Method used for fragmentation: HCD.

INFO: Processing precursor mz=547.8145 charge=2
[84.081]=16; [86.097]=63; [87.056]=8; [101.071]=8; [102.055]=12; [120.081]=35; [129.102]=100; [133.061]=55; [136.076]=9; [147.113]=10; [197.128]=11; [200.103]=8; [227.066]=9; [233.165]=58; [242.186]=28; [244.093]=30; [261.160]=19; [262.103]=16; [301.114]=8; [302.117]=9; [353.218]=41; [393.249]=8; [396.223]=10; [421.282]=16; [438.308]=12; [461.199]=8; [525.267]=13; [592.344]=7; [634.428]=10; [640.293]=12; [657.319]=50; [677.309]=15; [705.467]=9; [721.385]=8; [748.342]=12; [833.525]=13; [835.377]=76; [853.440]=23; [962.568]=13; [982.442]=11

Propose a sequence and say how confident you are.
{"LKPVPVAQEN": "confident, 99%"}

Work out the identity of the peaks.
86.097 [Imm-L/I]; 133.061 [y(1)]; 657.319 [y(6)]; 244.093 [y(2)-H2O]; 242.186 [b(2)]; 853.440 [y(8)]; 84.081 [Imm-K-NH3]; 421.282 [b(4)-NH3]; 262.103 [y(2)]; 962.568 [b(9)]; 525.267 [internal PVAQE]; 833.525 [b(8)]; 102.055 [Imm-E]; 640.293 [y(6)-NH3]; 438.308 [b(4)]; 197.128 [internal PV]; 396.223 [internal PVAQ]; 634.428 [b(6)]; 705.467 [b(7)]; 87.056 [Imm-N]; 101.071 [Imm-Q]; 461.199 [y(4)]; 200.103 [internal AQ]; 393.249 [internal PVPV]; 592.344 [internal PVPVAQ]

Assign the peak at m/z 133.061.
m/z 133.061, ion y(1), the last residue (N), charge 1+.

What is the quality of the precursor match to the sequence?
Error +1.2 ppm vs. calculated m/z 547.8139.

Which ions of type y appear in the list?
y1, y2, y4, y6 and y8.

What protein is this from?
Macrophage-capping protein (CAPG, P40121), residues 29 to 38.